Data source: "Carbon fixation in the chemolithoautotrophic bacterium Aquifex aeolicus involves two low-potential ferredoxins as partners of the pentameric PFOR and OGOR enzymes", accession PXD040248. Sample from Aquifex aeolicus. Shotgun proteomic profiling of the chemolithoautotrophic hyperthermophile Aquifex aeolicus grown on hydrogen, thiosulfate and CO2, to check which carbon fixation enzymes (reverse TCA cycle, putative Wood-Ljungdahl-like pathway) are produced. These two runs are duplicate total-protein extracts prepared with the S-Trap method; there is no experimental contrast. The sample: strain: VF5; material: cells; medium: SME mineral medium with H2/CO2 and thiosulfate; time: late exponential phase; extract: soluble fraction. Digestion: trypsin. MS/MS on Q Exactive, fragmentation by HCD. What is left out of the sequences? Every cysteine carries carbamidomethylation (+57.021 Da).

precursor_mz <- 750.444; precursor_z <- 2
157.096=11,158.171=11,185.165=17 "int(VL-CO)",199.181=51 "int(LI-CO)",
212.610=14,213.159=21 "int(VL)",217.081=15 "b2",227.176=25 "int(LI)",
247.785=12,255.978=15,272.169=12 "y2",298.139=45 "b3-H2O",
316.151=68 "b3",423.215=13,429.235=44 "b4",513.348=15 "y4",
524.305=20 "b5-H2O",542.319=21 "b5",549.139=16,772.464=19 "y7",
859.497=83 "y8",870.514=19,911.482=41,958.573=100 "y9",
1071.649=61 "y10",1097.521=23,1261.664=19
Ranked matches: {"DTVLIVSSATLKPR": "firm"}
Molecular formula: C66H118N18O21 | Calculated monoisotopic mass: 1498.8719 Da | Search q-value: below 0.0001 | Species: Aquifex aeolicus